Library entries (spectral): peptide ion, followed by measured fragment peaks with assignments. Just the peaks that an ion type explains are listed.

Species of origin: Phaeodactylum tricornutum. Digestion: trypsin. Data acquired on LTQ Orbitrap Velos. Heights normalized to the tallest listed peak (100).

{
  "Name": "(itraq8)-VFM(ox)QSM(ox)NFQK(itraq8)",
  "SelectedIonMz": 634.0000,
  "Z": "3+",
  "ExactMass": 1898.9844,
  "productMz": [305.209, 363.723, 404.278, 451.313, 551.346, 562.345, 579.375, 612.667, 628.322, 698.385, 726.446, 826.434, 840.486, 913.477, 1174.544],
  "ab": [23, 10, 100, 51, 17, 17, 53, 20, 29, 17, 28, 24, 20, 14, 15],
  "label": ["tag ion", "y3²⁺", "b1", "y1", "b2", "y2-NH3", "y2", "precursor-CH4SO³⁺", "precursor-NH3³⁺", "b3", "y3", "b4", "y4", "b5", "b7"]
}
Certainty: firm